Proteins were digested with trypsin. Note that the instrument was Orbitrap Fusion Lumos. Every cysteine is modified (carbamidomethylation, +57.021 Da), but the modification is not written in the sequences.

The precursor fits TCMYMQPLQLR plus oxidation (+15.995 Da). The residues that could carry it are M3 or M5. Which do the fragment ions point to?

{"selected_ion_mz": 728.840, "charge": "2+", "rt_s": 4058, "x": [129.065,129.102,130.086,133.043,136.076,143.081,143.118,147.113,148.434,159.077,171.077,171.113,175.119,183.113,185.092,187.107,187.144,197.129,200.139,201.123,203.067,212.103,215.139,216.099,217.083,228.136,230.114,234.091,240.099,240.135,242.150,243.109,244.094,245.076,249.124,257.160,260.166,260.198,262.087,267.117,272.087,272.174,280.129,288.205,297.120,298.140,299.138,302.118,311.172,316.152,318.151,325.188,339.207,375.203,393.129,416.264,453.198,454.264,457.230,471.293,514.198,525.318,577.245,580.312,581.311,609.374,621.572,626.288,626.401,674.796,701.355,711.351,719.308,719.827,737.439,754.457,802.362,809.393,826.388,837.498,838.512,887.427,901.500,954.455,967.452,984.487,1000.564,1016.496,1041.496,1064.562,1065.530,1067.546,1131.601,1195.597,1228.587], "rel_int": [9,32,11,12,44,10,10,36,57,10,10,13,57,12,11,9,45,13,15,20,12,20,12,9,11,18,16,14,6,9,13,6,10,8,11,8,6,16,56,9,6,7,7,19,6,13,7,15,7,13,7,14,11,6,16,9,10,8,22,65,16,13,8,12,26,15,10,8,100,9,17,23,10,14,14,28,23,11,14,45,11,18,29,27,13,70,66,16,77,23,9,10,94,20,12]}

On the basis of b3 at 393.129, y7 at 901.500 and y8 at 1064.562, the site that fits is M5, not M3. Assigned site M5: TCMYM(+15.99)QPLQLR.

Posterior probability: 0.99
Peaks accounted for: C(cam) immonium 133.04, Y immonium 136.08, y1 175.12, a2 234.09, b2 262.09, y2 288.21, internal QPL 339.21, b3 393.13, y3 416.26, y5-17 609.37, y5 626.40, y6-17 737.44, y6 754.46, y7-64 837.50, y7 901.50, y8-64 1000.56, y8 1064.56, y9-64 1131.60, y9 1195.60